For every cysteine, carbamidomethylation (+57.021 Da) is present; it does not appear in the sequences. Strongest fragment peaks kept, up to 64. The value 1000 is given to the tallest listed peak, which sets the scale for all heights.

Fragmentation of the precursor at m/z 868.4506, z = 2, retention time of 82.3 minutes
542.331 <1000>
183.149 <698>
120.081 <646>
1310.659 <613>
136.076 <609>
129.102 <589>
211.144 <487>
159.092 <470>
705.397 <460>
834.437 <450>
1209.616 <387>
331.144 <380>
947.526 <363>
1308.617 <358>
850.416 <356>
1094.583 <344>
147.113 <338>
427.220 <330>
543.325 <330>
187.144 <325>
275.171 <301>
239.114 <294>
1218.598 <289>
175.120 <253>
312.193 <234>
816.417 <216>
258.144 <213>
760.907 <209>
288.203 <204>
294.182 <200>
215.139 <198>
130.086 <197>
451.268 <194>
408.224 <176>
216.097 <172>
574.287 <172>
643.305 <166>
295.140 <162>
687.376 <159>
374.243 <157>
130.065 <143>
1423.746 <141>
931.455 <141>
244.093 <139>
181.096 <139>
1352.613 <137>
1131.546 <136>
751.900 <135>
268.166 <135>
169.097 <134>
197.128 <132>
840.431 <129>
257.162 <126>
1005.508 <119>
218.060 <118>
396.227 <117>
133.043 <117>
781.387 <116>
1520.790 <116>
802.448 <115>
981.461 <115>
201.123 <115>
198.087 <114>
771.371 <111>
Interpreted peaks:
| m/z | ion |
|---|---|
| 147.113 | y1 |
| 275.171 | y2 |
| 374.243 | y3 |
| 542.331 | y5 |
| 705.397 | y6 |
| 834.437 | y7 |
| 947.526 | y8 |
| 1094.583 | y9 |
| 1209.616 | y10 |
| 1310.659 | y11 |
| 1423.746 | y12 |
| 1520.790 | y13 |
| 760.907 | y13^2+ |
| 216.097 | b3 |
| 129.102 | y1-H2O |
| 130.086 | y1-NH3 |
| 257.162 | y2-H2O |
| 258.144 | y2-NH3 |
| 751.900 | y13-H2O^2+ |
| 198.087 | b3-H2O |
| 295.140 | b4-H2O |
| 408.224 | b5-H2O |
| 771.371 | b8-H2O |
| 169.097 | internal PA |
| 183.149 | internal PL-CO |
| 187.144 | internal LT-CO |
| 197.128 | internal LT-H2O |
| 211.144 | internal PL |
| 215.139 | internal LT |
| 268.166 | internal PAV |
| 294.182 | internal TPL-H2O |
| 312.193 | internal TPL |
| 396.227 | internal PAVQ |
| 427.220 | internal PLTD |
| 574.287 | internal PLTDF |
| 687.376 | internal PLTDFI |
| 120.081 | immonium F |
| 136.076 | immonium Y |
ID: GGTPLTDFIQ(deam)YPAVQK - very high
PTMs: deamidation on Q10
Calculated mass: 1734.8829 Da
Share of listed intensity explained: 68%
Backbone bonds with an ion: 12 of 15
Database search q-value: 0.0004
Order not shown by the fragments: G1-T3, P12-A13

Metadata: The sample under study is from Dicentrarchus labrax. Experimental condition: material: blood serum. Proteins were subjected to digestion with trypsin. The data come from Orbitrap Exploris 480.